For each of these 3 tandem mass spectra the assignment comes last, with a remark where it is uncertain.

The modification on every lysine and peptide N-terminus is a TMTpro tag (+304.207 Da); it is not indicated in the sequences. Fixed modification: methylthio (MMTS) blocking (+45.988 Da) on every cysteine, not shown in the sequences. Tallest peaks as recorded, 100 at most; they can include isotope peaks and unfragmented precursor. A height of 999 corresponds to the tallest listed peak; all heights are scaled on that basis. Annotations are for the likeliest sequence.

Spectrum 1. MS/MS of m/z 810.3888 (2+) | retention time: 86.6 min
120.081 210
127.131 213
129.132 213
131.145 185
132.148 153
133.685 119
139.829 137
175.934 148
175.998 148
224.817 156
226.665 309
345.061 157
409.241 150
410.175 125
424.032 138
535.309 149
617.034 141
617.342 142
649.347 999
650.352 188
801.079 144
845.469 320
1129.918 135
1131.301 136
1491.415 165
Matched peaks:
  535.309 b2
  649.347 b3
  845.469 b5
  120.081 imm. F
  127.131 reporter
  129.132 reporter
  131.145 reporter
  132.148 reporter
  650.352 b3 13C
Putative IDs:
  ETNPVVFFDVC (prob. 40%)
  something unlisted (prob. 60%)

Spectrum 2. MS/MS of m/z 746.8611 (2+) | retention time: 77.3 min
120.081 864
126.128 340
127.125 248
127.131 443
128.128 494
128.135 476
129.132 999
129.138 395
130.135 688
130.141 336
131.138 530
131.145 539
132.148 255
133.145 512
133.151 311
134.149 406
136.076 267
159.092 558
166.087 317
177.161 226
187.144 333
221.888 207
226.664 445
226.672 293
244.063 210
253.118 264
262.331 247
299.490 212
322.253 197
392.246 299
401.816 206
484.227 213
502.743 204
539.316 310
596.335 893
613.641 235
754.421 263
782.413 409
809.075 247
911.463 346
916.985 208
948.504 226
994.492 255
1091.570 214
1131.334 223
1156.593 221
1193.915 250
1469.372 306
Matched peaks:
  166.087 y1
  253.118 y2
  392.246 b1
  539.316 b2
  596.335 b3
  782.413 b4
  911.463 b5
  994.492 b6-H2O
  754.421 a4
  120.081 imm. F
  159.092 imm. W
  126.128 reporter
  127.125 reporter
  127.131 reporter
  128.128 reporter
  128.135 reporter
  129.132 reporter
  129.138 reporter
  130.135 reporter
  130.141 reporter
  131.138 reporter
  131.145 reporter
  132.148 reporter
  133.145 reporter
  133.151 reporter
  134.149 reporter
Putative IDs:
  SFGWETLDSF (prob. 99%)
Precursor error: -8.7 ppm | Protein: Ubiquitin carboxyl-terminal hydrolase 7 (USP7, Q93009)

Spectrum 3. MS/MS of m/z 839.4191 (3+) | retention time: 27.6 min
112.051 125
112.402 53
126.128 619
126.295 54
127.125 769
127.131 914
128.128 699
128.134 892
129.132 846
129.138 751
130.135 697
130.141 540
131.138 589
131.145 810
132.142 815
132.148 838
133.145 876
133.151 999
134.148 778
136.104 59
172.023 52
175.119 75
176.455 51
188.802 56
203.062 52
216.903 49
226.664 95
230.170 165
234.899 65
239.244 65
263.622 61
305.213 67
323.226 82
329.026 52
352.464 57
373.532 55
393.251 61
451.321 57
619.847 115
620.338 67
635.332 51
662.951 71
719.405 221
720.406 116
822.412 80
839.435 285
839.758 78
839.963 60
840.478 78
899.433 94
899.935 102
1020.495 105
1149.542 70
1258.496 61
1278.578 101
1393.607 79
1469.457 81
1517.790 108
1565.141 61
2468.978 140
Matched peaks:
  175.119 y1
  620.338 y6
  719.405 y7
  1020.495 y10
  1149.542 y11
  1278.578 y12
  1393.607 y13
  619.847 b6^2
  899.433 b11^2
  305.213 intact tag
  126.128 reporter
  127.125 reporter
  127.131 reporter
  128.128 reporter
  128.134 reporter
  129.132 reporter
  129.138 reporter
  130.135 reporter
  130.141 reporter
  131.138 reporter
  131.145 reporter
  132.142 reporter
  132.148 reporter
  133.145 reporter
  133.151 reporter
  134.148 reporter
  720.406 y7 13C
  899.935 b11^2 13C
Putative IDs:
  GAKEEDEEGEDVVTSTGR (prob. 90%)
Precursor error: -7.2 ppm | Protein: Biorientation of chromosomes in cell division protein 1-like 1 (BOD1L1, Q8NFC6)

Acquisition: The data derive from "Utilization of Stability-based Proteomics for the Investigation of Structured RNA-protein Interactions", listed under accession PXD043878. The sample derives from Homo sapiens. Experimental condition: strain: LNCaP; material: nuclear lysate. Digested with trypsin. Instrument and fragmentation method: Orbitrap Exploris 480, HCD.